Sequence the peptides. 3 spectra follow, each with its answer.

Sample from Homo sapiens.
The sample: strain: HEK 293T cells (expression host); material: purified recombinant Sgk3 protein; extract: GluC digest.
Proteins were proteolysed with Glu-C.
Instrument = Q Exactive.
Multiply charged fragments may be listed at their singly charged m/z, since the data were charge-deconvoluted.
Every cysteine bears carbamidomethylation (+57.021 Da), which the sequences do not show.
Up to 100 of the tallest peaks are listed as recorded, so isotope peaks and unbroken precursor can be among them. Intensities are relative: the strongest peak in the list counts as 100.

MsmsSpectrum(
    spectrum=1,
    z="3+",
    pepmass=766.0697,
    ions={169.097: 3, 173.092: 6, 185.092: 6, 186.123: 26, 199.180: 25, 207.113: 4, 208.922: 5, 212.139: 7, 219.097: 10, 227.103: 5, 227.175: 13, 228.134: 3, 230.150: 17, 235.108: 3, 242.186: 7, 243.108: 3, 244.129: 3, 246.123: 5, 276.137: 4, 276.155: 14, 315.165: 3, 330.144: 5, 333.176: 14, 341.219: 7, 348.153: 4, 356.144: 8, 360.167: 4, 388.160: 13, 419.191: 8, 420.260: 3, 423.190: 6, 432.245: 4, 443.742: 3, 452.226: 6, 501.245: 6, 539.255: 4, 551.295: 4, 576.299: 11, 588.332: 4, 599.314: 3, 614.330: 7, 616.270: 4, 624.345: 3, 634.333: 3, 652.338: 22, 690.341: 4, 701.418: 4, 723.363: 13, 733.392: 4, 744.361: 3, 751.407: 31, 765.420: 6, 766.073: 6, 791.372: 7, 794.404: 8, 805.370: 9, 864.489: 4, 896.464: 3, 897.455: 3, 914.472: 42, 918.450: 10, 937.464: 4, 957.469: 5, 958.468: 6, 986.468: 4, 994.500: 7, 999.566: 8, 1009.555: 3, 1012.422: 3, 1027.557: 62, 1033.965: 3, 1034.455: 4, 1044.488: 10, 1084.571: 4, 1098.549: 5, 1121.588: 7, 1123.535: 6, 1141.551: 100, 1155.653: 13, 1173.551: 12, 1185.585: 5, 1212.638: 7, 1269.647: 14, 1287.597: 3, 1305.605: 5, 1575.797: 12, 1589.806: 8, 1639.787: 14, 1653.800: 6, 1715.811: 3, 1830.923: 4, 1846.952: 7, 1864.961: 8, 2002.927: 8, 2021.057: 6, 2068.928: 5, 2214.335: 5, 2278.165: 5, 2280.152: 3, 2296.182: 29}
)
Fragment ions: 1141.551 [y11]; 1027.557 [b9]; 914.472 [b8]; 751.407 [b7]; 2296.182 [prec]; 186.123 [b2]; 652.338 [b6]; 276.155 [y2]; 1269.647 [y12]; 333.176 [y3]; 723.363 [y7]; 1155.653 [b10]; 576.299 [y6]; 1044.488 [y10]; 1864.961 [b17]; 419.191 [int(PSYA)]; 999.566 [a9]; 794.404 [y8]; 1846.952 [b17-H2O]; 242.186 [int(LK)]; 185.092 [int(PS)]; 766.073 [prec 3+]; 2021.057 [b19]; 452.226 [b4]; 958.468 [y9 M+1]; 1123.535 [y11-H2O]; 957.469 [y9]; 330.144 [int(PSY-H2O)]; 432.245 [y4]; 539.255 [b5]; 207.113 [int(YA-CO)]; 733.392 [b7-H2O]; 348.153 [int(PSY)]; 235.108 [int(YA)]; 897.455 [b8-NH3]; 896.464 [b8-H2O]; 244.129 [int(GSV)]; 624.345 [a6]; 634.333 [b6-H2O]; 1009.555 [b9-H2O]; 315.165 [b3]; 169.097 [b2-NH3]
Putative peptide: KGEHSIVYLKPSYAFGSVGKE
Estimated confidence: 0.99

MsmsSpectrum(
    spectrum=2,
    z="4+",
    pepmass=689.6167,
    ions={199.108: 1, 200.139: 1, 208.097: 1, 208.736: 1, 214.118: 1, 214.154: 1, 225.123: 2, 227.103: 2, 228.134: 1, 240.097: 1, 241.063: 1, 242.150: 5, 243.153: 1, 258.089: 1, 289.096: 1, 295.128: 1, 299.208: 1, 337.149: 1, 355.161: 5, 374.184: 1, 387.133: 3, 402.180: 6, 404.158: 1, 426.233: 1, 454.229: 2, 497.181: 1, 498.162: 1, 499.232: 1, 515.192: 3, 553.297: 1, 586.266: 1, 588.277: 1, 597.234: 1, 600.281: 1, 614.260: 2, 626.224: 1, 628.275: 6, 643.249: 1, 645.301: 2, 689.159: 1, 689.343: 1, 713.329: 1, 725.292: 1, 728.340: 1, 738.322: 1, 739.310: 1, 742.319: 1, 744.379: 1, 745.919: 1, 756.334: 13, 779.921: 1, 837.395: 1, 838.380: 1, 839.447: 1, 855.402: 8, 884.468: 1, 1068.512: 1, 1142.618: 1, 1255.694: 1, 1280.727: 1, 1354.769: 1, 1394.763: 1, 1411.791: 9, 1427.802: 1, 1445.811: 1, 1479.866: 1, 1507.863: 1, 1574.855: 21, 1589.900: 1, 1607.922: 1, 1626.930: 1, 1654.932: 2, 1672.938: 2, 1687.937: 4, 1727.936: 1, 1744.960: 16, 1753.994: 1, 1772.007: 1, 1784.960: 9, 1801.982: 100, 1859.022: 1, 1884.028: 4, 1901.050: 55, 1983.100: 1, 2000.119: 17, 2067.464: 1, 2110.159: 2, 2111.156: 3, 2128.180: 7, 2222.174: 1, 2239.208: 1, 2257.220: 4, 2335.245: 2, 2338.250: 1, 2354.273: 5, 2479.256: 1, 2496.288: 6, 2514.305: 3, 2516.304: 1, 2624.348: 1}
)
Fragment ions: 1801.982 [y16]; 1901.050 [y17]; 1574.855 [y13]; 2000.119 [y18]; 1744.960 [y15]; 756.334 [b6]; 1411.791 [y12]; 1784.960 [y16-NH3]; 855.402 [b7]; 2128.180 [y19]; 402.180 [b3]; 628.275 [b5]; 2496.288 [y22-H2O]; 242.150 [b2]; 2354.273 [y21]; 355.161 [int(PEQ)]; 2257.220 [y20]; 1884.028 [y17-NH3]; 1687.937 [y14]; 2514.305 [y22]; 515.192 [int(QCPE)]; 2111.156 [y19-NH3]; 387.133 [int(CPE)]; 454.229 [int(PEQV)]; 227.103 [int(PE)]; 2110.159 [y19-H2O]; 225.123 [b2-NH3]; 2239.208 [y20-H2O]; 1727.936 [y15-NH3]; 258.089 [int(CP)]; 1394.763 [y12-NH3]; 739.310 [b6-NH3]; 289.096 [int(QC)]; 838.380 [b7-NH3]; 228.134 [int(QV)]; 1983.100 [y18-NH3]; 600.281 [a5]; 1068.512 [b10]; 295.128 [y2]; 199.108 [int(PE-CO)]; 1255.694 [y10]; 374.184 [a3]; 1354.769 [y11]; 2624.348 [y23-H2O]; 243.153 [b2 M+1]; 744.379 [y6]; 200.139 [int(QV-CO)]; 337.149 [int(PEQ-H2O)]; 214.118 [int(VGG)]; 553.297 [int(PEQVV)]; 728.340 [a6]; 588.277 [y5]; 1142.618 [y9]; 837.395 [b7-H2O]; 738.322 [b6-H2O]; 214.154 [a2]; 499.232 [b4]
Putative peptide: IQCPEQVVGGIYGVLNRKRGHVFE
Estimated confidence: 0.90

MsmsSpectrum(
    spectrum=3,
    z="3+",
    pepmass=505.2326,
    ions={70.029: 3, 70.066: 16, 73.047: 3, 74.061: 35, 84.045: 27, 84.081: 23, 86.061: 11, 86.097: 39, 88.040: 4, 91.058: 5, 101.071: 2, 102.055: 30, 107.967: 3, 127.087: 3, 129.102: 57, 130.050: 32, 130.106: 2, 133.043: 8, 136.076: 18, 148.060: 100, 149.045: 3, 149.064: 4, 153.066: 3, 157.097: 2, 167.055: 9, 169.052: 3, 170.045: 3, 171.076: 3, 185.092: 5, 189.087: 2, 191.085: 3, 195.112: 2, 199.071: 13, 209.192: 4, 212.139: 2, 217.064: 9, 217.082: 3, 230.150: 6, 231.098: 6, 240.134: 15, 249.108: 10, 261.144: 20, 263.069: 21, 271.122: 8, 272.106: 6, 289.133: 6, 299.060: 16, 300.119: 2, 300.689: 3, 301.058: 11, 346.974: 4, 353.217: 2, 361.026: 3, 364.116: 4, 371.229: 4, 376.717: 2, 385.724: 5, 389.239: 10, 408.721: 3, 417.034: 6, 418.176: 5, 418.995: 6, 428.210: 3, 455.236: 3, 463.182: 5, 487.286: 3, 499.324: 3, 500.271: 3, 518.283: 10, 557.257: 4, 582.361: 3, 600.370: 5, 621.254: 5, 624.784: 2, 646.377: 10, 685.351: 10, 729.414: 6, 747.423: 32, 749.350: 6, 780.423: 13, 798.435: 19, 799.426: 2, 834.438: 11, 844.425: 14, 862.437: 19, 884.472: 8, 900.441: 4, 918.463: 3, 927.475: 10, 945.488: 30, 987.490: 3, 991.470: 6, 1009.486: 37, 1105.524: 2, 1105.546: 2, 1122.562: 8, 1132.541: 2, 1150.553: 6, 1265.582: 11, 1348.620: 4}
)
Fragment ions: 148.060 [y1]; 74.061 [immonium T]; 130.050 [y1-H2O]; 102.055 [immonium E]; 84.045 [immonium E-H2O]; 84.081 [immonium K-NH3]; 136.076 [immonium Y]; 70.066 [immonium P]; 1265.582 [b10]; 249.108 [y2]; 271.122 [b2-H2O]; 133.043 [a1]; 1122.562 [a9]; 289.133 [b2]; 1150.553 [b9]; 272.106 [b2-NH3]; 231.098 [y2-H2O]; 418.176 [b3]; 463.182 [int(PSYD)]; 1348.620 [b11-H2O]; 88.040 [immonium D]; 149.064 [y1 M+1]; 987.490 [b8]; 1132.541 [b9-H2O]; 624.784 [b10-NH3 2+]
Putative peptide: CKEKEKPSYDTE
Estimated confidence: 0.95